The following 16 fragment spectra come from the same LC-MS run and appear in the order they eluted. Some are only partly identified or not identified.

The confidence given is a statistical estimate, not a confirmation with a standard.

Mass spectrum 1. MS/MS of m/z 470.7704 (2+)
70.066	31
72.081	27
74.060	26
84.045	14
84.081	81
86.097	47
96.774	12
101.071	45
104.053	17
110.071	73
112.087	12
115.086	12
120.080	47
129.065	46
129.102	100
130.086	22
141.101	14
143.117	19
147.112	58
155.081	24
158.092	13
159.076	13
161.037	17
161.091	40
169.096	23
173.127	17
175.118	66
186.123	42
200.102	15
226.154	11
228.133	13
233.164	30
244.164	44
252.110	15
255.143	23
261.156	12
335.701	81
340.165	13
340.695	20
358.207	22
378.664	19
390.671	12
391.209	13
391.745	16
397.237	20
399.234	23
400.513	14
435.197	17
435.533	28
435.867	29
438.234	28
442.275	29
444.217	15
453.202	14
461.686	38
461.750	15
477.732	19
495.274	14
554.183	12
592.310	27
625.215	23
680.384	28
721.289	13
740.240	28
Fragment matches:
- y(1) +K, 147.112
- y(2) +P, 244.164
- y(3) +N, 358.207
- y(4) +H, 495.274
- y(5) +K[+57.0215], 680.384
- y(5)^2, 340.695
- y(6)^2 +L, 397.237
- b(2) +FL, 261.156
- y(1)-H2O, 129.102
- y(1)-NH3, 130.086
- y(2)-H2O, 226.154
- a(2), 233.164
- P immonium, 70.066
- K-NH3 immonium, 84.081
- L/I immonium, 86.097
- H immonium, 110.071
- F immonium, 120.080
Best hit: FLK[+57.0215]HNPK
Confidence in the match: 70%

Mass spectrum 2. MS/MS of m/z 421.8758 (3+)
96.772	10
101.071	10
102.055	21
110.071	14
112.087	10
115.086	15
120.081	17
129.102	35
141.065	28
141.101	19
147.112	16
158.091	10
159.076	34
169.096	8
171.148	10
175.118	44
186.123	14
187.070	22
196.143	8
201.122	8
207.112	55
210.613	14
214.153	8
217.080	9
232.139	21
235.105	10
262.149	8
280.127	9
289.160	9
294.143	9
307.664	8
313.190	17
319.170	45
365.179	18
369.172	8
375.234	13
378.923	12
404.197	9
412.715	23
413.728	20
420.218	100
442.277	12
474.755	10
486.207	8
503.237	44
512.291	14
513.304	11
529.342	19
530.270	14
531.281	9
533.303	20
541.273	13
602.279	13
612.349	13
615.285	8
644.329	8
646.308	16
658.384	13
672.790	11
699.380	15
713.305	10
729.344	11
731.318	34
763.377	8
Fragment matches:
- y(1) +R, 175.118
- y(2) +S, 262.149
- y(3) +G, 319.170
- y(4) +T, 420.218
- y(4)^2, 210.613
- y(5) +I, 533.303
- y(8)^2 +K[+57.0215]TE, 474.755
- b(2) +GE, 187.070
- b(5) +EK[+57.0215]T, 602.279
- b(6) +E, 731.318
- y(1)-NH3, 158.091
- y(6)-H2O, 644.329
- y(9)-H2O^2, 530.270
- b(6)-H2O, 713.305
- a(2), 159.076
- E immonium, 102.055
- R-NH3 immonium, 112.087
Best hit: GEEK[+57.0215]TEITGSR
Confidence in the match: 70%

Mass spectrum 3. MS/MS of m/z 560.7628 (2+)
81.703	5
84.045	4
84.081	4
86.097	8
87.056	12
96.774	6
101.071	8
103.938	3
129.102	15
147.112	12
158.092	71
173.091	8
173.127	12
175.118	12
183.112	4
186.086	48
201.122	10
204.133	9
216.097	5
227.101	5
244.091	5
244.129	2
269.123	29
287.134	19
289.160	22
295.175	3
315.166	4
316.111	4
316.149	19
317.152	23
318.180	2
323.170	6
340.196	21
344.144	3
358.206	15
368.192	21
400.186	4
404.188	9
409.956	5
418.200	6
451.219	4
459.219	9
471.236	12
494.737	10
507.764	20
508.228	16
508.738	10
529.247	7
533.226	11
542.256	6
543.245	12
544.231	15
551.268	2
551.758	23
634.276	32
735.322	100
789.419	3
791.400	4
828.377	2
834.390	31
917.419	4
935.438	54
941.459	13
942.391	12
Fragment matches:
- y(1) +R, 175.118
- y(3) +GG, 289.160
- y(4) +D, 404.188
- y(5) +E, 533.226
- y(6) +T, 634.276
- y(7) +T, 735.322
- y(8) +V, 834.390
- y(9) +T, 935.438
- b(2) +[+57.0215]-GA, 186.086
- b(3) +T, 287.134
- y(9)-H2O, 917.419
- y(9)-H2O^2, 459.219
- y(10)-H2O^2, 494.737
- b(3)-H2O, 269.123
- b(4)-H2O, 368.192
- a(1), 87.056
- a(2), 158.092
- prec-H2O^2, 551.758
- int(AT), 173.091
- int(TV-CO), 173.127
- int(TV-H2O), 183.112
- int(TV), 201.122
- E-H2O immonium, 84.045
Best hit: [+57.0215]-GATVTTEDGGR
Confidence in the match: 65%

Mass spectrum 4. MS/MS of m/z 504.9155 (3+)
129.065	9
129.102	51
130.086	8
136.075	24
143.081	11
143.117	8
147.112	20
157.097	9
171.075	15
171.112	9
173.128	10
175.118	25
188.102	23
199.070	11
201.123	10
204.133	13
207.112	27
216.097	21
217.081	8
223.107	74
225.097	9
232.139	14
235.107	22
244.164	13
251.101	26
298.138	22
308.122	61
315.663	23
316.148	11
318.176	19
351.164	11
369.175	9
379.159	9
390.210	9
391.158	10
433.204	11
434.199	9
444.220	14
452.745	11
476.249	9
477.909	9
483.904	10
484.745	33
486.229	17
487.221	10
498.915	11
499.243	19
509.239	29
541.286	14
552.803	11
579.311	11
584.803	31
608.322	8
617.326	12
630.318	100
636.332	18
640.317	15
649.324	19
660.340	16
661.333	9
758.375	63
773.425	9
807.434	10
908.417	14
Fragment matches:
- y(1) +K, 147.112
- y(5), 579.311
- y(8)^2 +GM[+15.9949]K[+57.0215], 484.745
- y(9)^2 +L, 541.286
- y(10)^2 +S, 584.803
- y(11)^2 +E, 649.324
- b(2) +NT, 216.097
- y(1)-H2O, 129.102
- y(1)-NH3, 130.086
- y(8)-CH4SO^2, 452.745
- y(10)-CH4SO^2, 552.803
- y(11)-CH4SO^2, 617.326
- y(11)-H2O^2, 640.317
- b(2)-NH3, 199.070
- a(2), 188.102
- prec-H2O^3, 498.915
- prec-NH3^3, 499.243
- int(PTAY), 433.204
- Y immonium, 136.075
Best hit: NTESLGM[+15.9949]K[+57.0215]PTAYK
Confidence in the match: 60%

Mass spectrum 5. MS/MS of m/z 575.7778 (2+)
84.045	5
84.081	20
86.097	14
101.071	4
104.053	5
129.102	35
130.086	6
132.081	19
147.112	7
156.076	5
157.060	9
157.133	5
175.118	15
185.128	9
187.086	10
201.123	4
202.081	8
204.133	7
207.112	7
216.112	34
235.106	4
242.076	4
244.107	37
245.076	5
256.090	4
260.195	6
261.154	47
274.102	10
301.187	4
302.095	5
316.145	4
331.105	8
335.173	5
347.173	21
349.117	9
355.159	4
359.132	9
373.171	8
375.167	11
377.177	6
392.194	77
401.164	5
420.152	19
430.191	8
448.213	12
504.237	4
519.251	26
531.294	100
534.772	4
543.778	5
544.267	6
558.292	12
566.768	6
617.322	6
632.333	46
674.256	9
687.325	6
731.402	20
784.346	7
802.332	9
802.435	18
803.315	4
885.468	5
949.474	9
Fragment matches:
- y(1) +R, 175.118
- y(3) +SD, 377.177
- y(4) +A, 448.213
- y(5) +A, 519.251
- y(6) +L, 632.333
- y(7) +V, 731.402
- y(8) +A, 802.435
- y(9) +M[+15.9949], 949.474
- b(2) +[+57.0215]-GS, 202.081
- b(3) +M[+15.9949], 349.117
- b(4) +A, 420.152
- b(3)-H2O, 331.105
- prec-CH4SO^2, 543.778
- prec-H2O^2, 566.768
- int(ASD-H2O), 256.090
- int(ASD), 274.102
- L/I immonium, 86.097
- M immonium, 104.053
Best hit: [+57.0215]-GSM[+15.9949]AVLAASDR
Confidence in the match: 70%

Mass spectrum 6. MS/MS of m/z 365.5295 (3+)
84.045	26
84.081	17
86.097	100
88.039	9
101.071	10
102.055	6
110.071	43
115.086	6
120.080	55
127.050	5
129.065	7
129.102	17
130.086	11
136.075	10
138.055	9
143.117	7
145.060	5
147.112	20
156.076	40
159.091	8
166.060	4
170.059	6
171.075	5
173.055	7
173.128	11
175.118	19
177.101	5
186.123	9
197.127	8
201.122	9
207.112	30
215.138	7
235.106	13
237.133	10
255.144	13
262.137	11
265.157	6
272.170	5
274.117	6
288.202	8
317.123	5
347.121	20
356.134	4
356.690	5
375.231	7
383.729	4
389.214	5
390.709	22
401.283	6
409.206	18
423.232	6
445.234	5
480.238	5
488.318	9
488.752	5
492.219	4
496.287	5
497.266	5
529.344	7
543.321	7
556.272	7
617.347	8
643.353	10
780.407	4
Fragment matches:
- y(1) +H, 156.076
- y(2) +V, 255.144
- y(4) +LQ, 496.287
- y(5) +F, 643.353
- y(6) +H, 780.407
- y(6)^2, 390.709
- y(8)^2 +NV, 497.266
- b(6)^2, 356.690
- y(2)-H2O, 237.133
- y(8)-NH3^2, 488.752
- int(FLQ), 389.214
- Q-NH3 immonium, 84.045
- L/I immonium, 86.097
- Q immonium, 101.071
- H immonium, 110.071
- F immonium, 120.080
Best hit: TNVHFLQVH
Confidence in the match: 99%
PTMs: none | Explained intensity: 46% | Cleavage: one end was not made by the enzyme

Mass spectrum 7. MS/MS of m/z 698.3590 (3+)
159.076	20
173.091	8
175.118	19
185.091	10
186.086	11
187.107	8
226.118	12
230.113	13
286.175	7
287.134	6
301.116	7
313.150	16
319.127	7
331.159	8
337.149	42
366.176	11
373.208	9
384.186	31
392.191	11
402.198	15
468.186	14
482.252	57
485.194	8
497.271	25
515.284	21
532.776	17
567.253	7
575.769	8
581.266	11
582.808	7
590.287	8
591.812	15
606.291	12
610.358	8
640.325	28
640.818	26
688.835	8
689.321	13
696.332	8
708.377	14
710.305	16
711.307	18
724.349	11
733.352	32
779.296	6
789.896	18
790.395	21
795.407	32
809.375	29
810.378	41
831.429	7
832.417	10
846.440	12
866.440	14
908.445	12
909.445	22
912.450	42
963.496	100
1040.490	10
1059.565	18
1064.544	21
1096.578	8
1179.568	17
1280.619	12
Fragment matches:
- y(1) +R, 175.118
- y(11), 1179.568
- y(11)^2, 590.287
- y(12) +T, 1280.619
- y(12)^2, 640.818
- y(14)^2 +GQ, 733.352
- y(15)^2 +I, 789.896
- y(16)^2 +L, 846.440
- b(2) +SA, 159.076
- b(3) +A, 230.113
- b(4) +T, 331.159
- b(5) +A, 402.198
- b(6) +L, 515.284
- y(13)-NH3^2, 696.332
- y(14)-H2O^2, 724.349
- b(4)-H2O, 313.150
- b(5)-H2O, 384.186
- b(6)-H2O, 497.271
- b(7)-H2O, 610.358
- int(GGA), 186.086
- int(TAL), 286.175
- int(GQT), 287.134
- y(15)^2 M+1, 790.395
Best hit: SAATALIGQTNTPASGGAK[+58.0055]YR
Confidence in the match: 35%

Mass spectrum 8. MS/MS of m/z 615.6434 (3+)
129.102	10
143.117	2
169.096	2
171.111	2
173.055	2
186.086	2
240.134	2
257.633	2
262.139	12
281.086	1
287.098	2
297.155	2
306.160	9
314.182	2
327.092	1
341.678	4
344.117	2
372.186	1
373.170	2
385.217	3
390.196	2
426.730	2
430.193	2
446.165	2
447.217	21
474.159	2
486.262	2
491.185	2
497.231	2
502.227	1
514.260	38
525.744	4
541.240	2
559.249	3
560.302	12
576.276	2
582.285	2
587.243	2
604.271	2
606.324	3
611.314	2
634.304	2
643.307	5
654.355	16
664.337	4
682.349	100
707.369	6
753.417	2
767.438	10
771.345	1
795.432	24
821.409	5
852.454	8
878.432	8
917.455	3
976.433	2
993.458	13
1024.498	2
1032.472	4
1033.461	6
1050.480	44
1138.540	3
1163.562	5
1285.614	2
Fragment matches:
- y(6), 606.324
- y(10), 1050.480
- y(10)^2, 525.744
- y(11) +I, 1163.562
- y(11)^2, 582.285
- b(2) +LG, 171.111
- b(7), 682.349
- b(7)^2, 341.678
- b(8) +I, 795.432
- b(16)^2, 821.409
- y(1)-H2O, 129.102
- y(10)-H2O, 1032.472
- y(10)-NH3, 1033.461
- b(3)-H2O, 240.134
- b(7)-H2O, 664.337
- a(2), 143.117
- a(7), 654.355
- a(8), 767.438
- int(KGE[-18.0106]), 297.155
- int(QKG), 314.182
Best hit: LGSQKGE[-18.0106]IEADEAAM[+15.9949]IGK
Confidence in the match: 25%
Competing matches: LGS[-18.0106]QKGEIEADEAAM[+15.9949]IGK, probability 15%
The site of the modification is ambiguous.

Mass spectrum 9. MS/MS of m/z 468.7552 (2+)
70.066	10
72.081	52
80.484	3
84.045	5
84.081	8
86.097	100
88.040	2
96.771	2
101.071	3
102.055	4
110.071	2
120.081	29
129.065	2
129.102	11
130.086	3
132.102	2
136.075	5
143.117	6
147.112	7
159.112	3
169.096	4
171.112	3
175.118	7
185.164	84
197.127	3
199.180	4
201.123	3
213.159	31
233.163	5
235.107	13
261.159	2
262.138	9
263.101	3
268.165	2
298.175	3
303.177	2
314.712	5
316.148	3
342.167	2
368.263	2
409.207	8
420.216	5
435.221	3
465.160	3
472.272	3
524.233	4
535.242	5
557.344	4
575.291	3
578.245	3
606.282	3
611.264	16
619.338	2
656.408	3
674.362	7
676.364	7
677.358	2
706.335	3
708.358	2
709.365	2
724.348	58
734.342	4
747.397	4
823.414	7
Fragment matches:
- y(1) +K, 147.112
- y(2) +N[+0.9840], 262.138
- y(3) +F, 409.207
- y(4) +D, 524.233
- y(5) +S, 611.264
- y(6) +L, 724.348
- y(7) +V, 823.414
- b(2) +LV, 213.159
- y(1)-H2O, 129.102
- y(1)-NH3, 130.086
- y(6)-H2O, 706.335
- a(2), 185.164
- int(LS), 201.123
- int(DF-CO), 235.107
- int(DF), 263.101
- int(LSD), 316.148
- int(SDFN[+0.9840]), 465.160
- V immonium, 72.081
- K-NH3 immonium, 84.081
- L/I immonium, 86.097
- D immonium, 88.040
- F immonium, 120.081
Best hit: LVLSDFN[+0.9840]K
Confidence in the match: 99%
PTMs: deamidation on N7 | Explained intensity: 75%

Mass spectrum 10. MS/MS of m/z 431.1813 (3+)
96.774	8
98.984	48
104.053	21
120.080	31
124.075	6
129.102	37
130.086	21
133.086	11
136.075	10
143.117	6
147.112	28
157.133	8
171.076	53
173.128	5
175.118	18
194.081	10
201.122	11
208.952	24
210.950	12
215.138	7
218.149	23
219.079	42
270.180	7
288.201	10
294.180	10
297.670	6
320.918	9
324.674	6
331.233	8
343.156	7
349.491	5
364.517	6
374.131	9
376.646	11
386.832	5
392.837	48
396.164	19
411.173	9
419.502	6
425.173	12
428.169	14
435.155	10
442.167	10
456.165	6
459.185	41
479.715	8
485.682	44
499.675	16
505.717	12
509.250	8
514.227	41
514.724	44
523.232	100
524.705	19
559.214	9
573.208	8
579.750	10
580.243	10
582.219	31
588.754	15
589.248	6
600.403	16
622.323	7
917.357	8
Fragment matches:
- y(1) +K, 147.112
- y(2) +F, 294.180
- y(8)^2, 479.715
- y(9)^2 +S, 523.232
- y(10)^2 +M, 588.754
- y(10)^3, 392.837
- y(1)-H2O, 129.102
- y(1)-NH3, 130.086
- y(9)-H2O^2, 514.227
- y(9)-NH3^2, 514.724
- y(10)-H2O^2, 579.750
- y(10)-NH3^2, 580.243
- a(2), 219.079
- prec-H2O^3, 425.173
- M immonium, 104.053
- F immonium, 120.080
Best hit: DMSAQALNEFK + a calcium ion in place of two protons (+37.947 Da) (site open)
Confidence in the match: 90%

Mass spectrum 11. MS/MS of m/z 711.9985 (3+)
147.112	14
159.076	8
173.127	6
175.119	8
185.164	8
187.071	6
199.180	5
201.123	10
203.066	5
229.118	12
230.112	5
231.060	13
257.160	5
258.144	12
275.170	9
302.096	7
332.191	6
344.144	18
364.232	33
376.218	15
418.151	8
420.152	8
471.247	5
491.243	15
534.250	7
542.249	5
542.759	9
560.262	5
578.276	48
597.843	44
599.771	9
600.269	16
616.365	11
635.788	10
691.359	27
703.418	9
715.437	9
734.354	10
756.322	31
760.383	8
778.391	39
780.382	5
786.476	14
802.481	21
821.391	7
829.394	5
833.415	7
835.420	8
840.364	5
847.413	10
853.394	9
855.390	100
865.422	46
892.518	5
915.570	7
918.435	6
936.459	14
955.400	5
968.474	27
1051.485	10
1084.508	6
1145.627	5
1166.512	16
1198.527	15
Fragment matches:
- y(1) +K, 147.112
- y(2) +Q, 275.170
- y(3) +T, 376.218
- y(4) +D, 491.243
- y(5) +S, 578.276
- y(6) +L, 691.359
- y(7) +S, 778.391
- y(8) +S, 865.422
- y(9) +A, 936.459
- y(10) +D, 1051.485
- y(11) +D, 1166.512
- b(3) +LLH, 364.232
- b(6) +PE[+52.9115]L, 756.322
- b(7) +V, 855.390
- b(8) +I, 968.474
- b(9)^2 +D, 542.249
- b(10) +D, 1198.527
- b(10)^2, 599.771
- y(2)-H2O, 257.160
- y(2)-NH3, 258.144
- y(5)-H2O, 560.262
- y(7)-H2O, 760.383
- y(8)-H2O, 847.413
- a(2), 199.180
- int(AS), 159.076
- int(SL-CO), 173.127
- int(DA), 187.071
- int(SL), 201.123
- int(SD), 203.066
- int(ID), 229.118
- int(TQ), 230.112
- int(DD), 231.060
- int(DDA), 302.096
- int(IDD), 344.144
Best hit: LLHPELVIDDASSLSDTQK with an iron(III) ion in place of three protons (+52.911 Da) (unlocalised)
Confidence in the match: 90%

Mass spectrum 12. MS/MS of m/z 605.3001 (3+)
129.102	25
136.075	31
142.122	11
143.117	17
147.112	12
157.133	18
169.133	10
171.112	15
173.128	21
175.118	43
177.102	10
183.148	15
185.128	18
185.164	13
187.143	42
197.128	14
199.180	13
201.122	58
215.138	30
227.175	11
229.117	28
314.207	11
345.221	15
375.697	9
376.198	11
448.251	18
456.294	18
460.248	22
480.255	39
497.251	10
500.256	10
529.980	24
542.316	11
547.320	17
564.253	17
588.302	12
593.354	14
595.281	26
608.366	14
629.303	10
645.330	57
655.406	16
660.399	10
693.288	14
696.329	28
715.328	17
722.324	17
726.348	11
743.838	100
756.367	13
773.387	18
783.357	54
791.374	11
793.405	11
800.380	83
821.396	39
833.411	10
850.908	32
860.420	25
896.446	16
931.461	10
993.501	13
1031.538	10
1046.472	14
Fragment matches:
- y(1) +R, 175.118
- y(4) +GTF, 480.255
- y(5) +D, 595.281
- y(6) +T, 696.329
- y(7) +S, 783.357
- y(8) +L, 896.446
- y(9) +P, 993.501
- y(9)^2, 497.251
- y(13)^2, 715.328
- y(14)^2 +G, 743.838
- y(15)^2 +I, 800.380
- y(16)^2 +T, 850.908
- b(2) +LT, 215.138
- b(7), 722.324
- b(8) +V, 821.396
- b(10) +PL, 1031.538
- y(15)-H2O^2, 791.374
- b(2)-H2O, 197.128
- a(2), 187.143
- a(8), 793.405
- int(IG-CO), 143.117
- int(IG), 171.112
- int(LS-CO), 173.128
- int(LS), 201.122
- int(EV), 229.117
Best hit: LTIGGEEVPLSTDGTFR plus a sodium ion in place of a proton (+21.982 Da), site not determined
Confidence in the match: 90%

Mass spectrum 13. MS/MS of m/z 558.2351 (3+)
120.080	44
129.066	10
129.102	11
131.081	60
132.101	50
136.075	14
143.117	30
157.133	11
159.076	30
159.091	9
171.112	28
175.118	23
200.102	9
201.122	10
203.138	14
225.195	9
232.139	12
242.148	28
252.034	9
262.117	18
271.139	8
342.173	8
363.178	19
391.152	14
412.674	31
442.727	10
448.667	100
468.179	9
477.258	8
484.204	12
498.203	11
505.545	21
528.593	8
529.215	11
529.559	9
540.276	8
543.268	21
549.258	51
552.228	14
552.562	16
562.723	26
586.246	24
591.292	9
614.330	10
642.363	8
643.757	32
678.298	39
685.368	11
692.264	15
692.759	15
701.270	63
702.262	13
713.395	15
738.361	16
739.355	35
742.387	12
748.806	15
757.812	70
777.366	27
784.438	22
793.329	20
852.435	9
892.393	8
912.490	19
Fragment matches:
- y(1) +R, 175.118
- y(2) +G, 232.139
- y(3) +M, 363.178
- y(4) +W, 549.258
- y(5) +E, 678.298
- y(6) +V, 777.366
- y(9)^2 +LQD[+37.9469], 586.246
- y(10)^2 +D, 643.757
- y(11)^2 +D, 701.270
- y(12)^2 +I, 757.812
- y(12)^3, 505.545
- y(13)^2 +A, 793.329
- b(2) +SA, 159.076
- y(11)-H2O^2, 692.264
- y(11)-NH3^2, 692.759
- y(12)-H2O^2, 748.806
- b(5)-H2O, 484.204
- a(2), 131.081
- prec-H2O^3, 552.228
- prec-NH3^3, 552.562
- int(LQ), 242.148
- W immonium, 159.091
Best hit: SAIDDLQDVEWMGR, carrying a calcium ion in place of two protons (+37.947 Da) at an undetermined site
Confidence in the match: 90%

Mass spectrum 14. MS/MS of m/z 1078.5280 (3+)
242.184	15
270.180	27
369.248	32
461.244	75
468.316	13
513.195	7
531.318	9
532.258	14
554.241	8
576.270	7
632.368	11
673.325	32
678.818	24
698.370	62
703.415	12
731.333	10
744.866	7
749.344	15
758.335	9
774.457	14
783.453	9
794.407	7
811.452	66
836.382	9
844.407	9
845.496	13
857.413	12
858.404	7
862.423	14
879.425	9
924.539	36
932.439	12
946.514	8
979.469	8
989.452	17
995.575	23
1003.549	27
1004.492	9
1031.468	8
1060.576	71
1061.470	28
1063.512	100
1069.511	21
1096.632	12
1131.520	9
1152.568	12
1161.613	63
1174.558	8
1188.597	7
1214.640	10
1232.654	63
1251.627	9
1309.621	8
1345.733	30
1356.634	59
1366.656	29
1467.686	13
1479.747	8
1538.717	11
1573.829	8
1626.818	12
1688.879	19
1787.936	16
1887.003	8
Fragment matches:
- y(8), 879.425
- y(10) +PS, 1063.512
- y(10)^2, 532.258
- y(12) +M[+15.9949]V, 1309.621
- y(13) +G, 1366.656
- y(14) +T, 1467.686
- y(15) +A, 1538.717
- y(30)^2, 1479.747
- b(8), 749.344
- b(9) +L, 862.423
- y(4)-NH3, 461.244
- b(8)-H2O, 731.333
- b(9)-H2O, 844.407
Best hit: GFAASDTVLSSSSLVSSVATGM[+15.9949]VPSGWSATTTR
Confidence in the match: 90%
PTMs: oxidation on M22 | Explained intensity: 24% | Cleavage: one end was not made by the enzyme

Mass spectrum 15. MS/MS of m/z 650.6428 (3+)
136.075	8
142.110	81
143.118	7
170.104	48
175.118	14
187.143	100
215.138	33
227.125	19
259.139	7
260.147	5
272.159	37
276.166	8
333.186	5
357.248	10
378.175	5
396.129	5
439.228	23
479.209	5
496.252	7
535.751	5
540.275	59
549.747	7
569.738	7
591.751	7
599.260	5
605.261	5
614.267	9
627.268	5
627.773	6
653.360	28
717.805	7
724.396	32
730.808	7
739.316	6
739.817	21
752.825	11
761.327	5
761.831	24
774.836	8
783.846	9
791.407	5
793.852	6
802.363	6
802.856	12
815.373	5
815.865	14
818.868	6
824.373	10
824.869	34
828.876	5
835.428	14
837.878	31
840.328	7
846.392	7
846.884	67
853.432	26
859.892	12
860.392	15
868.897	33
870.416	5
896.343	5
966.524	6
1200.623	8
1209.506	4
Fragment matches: no ion series assigned
Best hit: no peptide assigned

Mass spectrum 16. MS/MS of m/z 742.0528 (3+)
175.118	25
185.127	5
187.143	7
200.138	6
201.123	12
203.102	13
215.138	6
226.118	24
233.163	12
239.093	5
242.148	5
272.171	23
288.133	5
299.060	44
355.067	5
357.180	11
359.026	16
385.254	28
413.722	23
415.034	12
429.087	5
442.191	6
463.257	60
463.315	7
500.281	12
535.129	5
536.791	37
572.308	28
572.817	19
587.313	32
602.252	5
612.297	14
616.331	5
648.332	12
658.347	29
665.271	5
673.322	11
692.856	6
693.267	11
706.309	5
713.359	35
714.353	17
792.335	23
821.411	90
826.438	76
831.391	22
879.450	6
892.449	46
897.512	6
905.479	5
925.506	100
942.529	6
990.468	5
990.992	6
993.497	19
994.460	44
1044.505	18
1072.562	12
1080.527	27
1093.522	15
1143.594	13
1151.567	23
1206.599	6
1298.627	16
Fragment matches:
- y(1) +R, 175.118
- y(2) +P, 272.171
- y(3) +L, 385.254
- y(4) +D, 500.281
- y(5) +S, 587.313
- y(6) +A, 658.347
- y(7) +Y, 821.411
- y(8) +A, 892.449
- y(9) +T, 993.497
- y(10) +S, 1080.527
- y(11) +A, 1151.567
- y(12) +F, 1298.627
- b(7), 713.359
- b(7)^2, 357.180
- b(8) +L, 826.438
- b(8)^2, 413.722
- b(9) +V, 925.506
- b(9)^2, 463.257
- b(10)^2 +F, 536.791
- b(11)^2 +A, 572.308
- b(14)-H2O^2, 692.856
- a(9), 897.512
- int(LA), 185.127
Best hit: RGEADLALVFASTAYASDLPR with an M+1 precursor
Confidence in the match: 99%
PTMs: none | Explained intensity: 61%

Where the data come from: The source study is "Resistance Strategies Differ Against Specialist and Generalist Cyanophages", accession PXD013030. Conditions of this sample: organism: Synechococcus; treatment: cyanophage infection. Proteolysis was carried out with trypsin. Spectra were recorded on Q Exactive using HCD fragmentation.